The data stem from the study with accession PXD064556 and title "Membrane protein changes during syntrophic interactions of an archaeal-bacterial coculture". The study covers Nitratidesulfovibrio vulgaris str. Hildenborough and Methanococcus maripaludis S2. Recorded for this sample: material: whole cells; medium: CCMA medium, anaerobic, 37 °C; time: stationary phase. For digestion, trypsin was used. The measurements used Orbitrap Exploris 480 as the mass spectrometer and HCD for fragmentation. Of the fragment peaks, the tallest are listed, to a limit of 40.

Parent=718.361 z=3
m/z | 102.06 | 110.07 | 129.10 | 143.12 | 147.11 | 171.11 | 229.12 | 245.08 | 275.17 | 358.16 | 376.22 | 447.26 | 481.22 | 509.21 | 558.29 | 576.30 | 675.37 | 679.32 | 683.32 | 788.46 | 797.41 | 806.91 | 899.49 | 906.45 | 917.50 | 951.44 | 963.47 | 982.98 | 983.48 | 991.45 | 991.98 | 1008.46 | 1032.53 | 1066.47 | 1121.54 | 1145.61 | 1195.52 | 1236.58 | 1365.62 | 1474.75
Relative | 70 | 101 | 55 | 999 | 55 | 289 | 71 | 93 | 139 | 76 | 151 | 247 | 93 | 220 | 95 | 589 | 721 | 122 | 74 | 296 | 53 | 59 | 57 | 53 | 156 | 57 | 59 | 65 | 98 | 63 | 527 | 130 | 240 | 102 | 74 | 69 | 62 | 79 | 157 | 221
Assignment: GLGNAEHPTMLDELVEATGAK [very strong, 99%]
Modifications: none; Bonds covered: 14 of 20; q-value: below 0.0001; Source protein: H(2)/formate:CoB-CoM heterodisulfide,ferredoxin reductase subunit B2 (hdrB2, Q6LYD8); Protein positions: 163-183; Measured neutral mass: 2152.061 Da; Order not shown by the fragments: G1-L2, A5-H7, P8-M10, G19-A20
Labelled peaks:
mz,ion
147.11,y1 +K
275.17,y3 +GA
376.22,y4 +T
447.26,y5 +A
576.30,y6 +E
675.37,y7 +V
788.46,y8 +L
917.50,y9 +E
1032.53,y10 +D
1145.61,y11 +L
1474.75,y14 +PTM
906.45,y17^2 +AEH
963.47,y18^2 +N
991.98,y19^2 +G
171.11,b2 +GL
679.32,b7
1008.46,b10 +PTM
1121.54,b11 +L
1236.58,b12 +D
1365.62,b13 +E
683.32,b13^2
129.10,y1-H2O
558.29,y6-H2O
899.49,y9-H2O
797.41,y15-H2O^2
982.98,y19-H2O^2
983.48,y19-NH3^2
143.12,a2
229.12,int. LD
245.08,int. DE
358.16,int. LDE
102.06,immonium E
110.07,immonium H